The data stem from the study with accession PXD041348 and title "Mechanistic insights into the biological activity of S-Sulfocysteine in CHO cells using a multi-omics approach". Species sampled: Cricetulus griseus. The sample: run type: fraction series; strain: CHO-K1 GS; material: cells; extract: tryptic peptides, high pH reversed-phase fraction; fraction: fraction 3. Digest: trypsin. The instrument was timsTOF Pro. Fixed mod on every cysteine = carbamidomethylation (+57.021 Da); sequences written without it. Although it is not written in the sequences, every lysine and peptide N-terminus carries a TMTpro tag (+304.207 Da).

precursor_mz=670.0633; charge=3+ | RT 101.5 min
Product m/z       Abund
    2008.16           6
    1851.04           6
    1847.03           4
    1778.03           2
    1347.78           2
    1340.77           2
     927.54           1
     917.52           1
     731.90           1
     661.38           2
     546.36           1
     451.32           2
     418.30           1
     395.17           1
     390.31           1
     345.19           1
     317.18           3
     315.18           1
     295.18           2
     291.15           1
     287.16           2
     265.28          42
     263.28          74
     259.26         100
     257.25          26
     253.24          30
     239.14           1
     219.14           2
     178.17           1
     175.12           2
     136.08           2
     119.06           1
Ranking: {"IQDWYDKK": "90%"}
Modifications: only the fixed ones
Molecular formula: C75[13C]21H149N15[15N]6O24
Explained intensity: 6%
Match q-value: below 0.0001
From protein: Keratin, type I cytoskeletal 9 (KRT9, P35527)
Protein's organism: Homo sapiens
Order taken from the database: W4-K7
Peak identities: y1 +K at 451.32, y5 at 1347.78, y6++ +D at 731.90, b1 +I at 418.30, b2 +Q at 546.36, b3 +D at 661.38, parent at 2008.16, imm. Y at 136.08